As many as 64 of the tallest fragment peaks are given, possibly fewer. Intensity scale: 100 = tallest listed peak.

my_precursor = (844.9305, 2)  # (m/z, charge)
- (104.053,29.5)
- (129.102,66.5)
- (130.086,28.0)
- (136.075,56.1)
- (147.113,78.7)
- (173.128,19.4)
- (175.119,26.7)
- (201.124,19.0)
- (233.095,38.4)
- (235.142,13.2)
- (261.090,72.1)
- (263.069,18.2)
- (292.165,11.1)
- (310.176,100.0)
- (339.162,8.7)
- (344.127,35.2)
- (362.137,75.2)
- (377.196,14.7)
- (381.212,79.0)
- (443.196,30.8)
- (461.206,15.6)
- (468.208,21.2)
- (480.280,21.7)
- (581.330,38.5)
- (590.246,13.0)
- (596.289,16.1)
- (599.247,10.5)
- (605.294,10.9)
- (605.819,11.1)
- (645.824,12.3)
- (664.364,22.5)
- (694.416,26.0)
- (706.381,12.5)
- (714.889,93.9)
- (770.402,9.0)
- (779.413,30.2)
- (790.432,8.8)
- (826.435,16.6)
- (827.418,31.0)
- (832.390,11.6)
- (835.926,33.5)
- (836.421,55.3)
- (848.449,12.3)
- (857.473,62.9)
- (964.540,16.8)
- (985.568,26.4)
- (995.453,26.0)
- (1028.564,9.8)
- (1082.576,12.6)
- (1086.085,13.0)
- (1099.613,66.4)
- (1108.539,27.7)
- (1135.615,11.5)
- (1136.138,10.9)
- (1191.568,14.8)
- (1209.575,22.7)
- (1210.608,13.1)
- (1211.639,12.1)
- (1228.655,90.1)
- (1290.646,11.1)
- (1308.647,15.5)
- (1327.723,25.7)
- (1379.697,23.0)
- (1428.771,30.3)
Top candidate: METVENKYITVAYK
Match confidence: 0.99
Precursor mass error: -1.6 ppm
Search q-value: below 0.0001
Observed mass: 1687.846 Da
Residues whose order the peaks leave open: none
Fragment assignments:
  310.18 y2
  714.89 y12²⁺
  1228.66 y10
  381.21 y3
  147.11 y1
  362.14 b3
  261.09 b2
  129.10 y1-H2O
  1099.61 y9
  857.47 y7
  136.08 imm. Y
  836.42 parent-NH3²⁺
  581.33 y5
  233.10 a2
  344.13 b3-H2O
  835.93 parent-H2O²⁺
  443.20 b4-H2O
  1428.77 y12
  779.41 y13²⁺
  104.05 imm. M
  130.09 y1-NH3
  1108.54 b9
  985.57 y8
  694.42 y6
  995.45 b8
  1327.72 y11
  1379.70 b12
  1209.58 b10
  664.36 y11²⁺
  480.28 y4
  173.13 internal TV-CO
  201.12 internal TV
  596.29 b10-H2O²⁺
  461.21 b4
  1308.65 b11
  1191.57 b10-H2O
  590.25 b5
  1082.58 y9-NH3
  706.38 y12-NH3²⁺
  645.82 b11-H2O²⁺
  1211.64 y10-NH3
  832.39 b7
  1290.65 b11-H2O
  292.17 y2-H2O
  605.29 b10²⁺
  770.40 y13-H2O²⁺

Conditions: Digestion of the proteins employed trypsin. The instrument was Orbitrap Exploris 480, and the fragmentation method was HCD.